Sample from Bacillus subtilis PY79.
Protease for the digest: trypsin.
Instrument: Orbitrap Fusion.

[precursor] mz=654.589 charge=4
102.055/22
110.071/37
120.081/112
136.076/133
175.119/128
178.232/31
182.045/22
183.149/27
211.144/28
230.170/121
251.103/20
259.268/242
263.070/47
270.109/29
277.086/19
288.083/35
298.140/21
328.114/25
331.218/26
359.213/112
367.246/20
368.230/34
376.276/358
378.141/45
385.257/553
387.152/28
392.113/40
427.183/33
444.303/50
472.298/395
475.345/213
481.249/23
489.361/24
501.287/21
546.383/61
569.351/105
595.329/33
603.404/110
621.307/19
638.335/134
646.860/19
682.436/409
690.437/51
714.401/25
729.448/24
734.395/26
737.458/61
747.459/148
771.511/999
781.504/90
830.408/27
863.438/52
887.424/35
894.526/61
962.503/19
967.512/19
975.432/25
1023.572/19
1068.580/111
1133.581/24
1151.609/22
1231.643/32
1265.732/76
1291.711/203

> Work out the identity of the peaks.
[(376.276, "y1 +K(tmt)"), (475.345, "y2 +V"), (546.383, "y3 +A"), (603.404, "y4 +G"), (690.437, "y5 +S"), (747.459, "y6 +G"), (894.526, "y7 +F"), (1023.572, "y8 +E"), (359.213, "b1 +(tmt)-E"), (472.298, "b2 +I"), (569.351, "b3 +P"), (682.436, "b4 +I"), (781.504, "b5 +V"), (1068.580, "b8 +GDD"), (1231.643, "b9 +Y"), (729.448, "y6-H2O"), (331.218, "a1"), (444.303, "a2"), (183.149, "int. IP-CO"), (211.144, "int. IP"), (263.070, "int. DM(ox)"), (277.086, "int. M(ox)E"), (288.083, "int. GDD"), (387.152, "int. VGDD"), (392.113, "int. DM(ox)E"), (102.055, "Imm-E"), (120.081, "Imm-F"), (136.076, "Imm-Y"), (230.170, "cleaved tag")]

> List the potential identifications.
(tmt)-EIPIVGDDYVDM(ox)EFGSGAVK(tmt) (prob. 99%)

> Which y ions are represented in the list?
y1, y2, y3, y4, y5, y6, y7 and y8.

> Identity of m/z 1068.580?
The peak at m/z 1068.580 belongs to b8, i.e. the first 8 residues (EIPIVGDD), charge 1+.

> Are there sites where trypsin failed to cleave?
None present.

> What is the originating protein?
Valine--tRNA ligase (valS, Q05873), residues 258 to 277.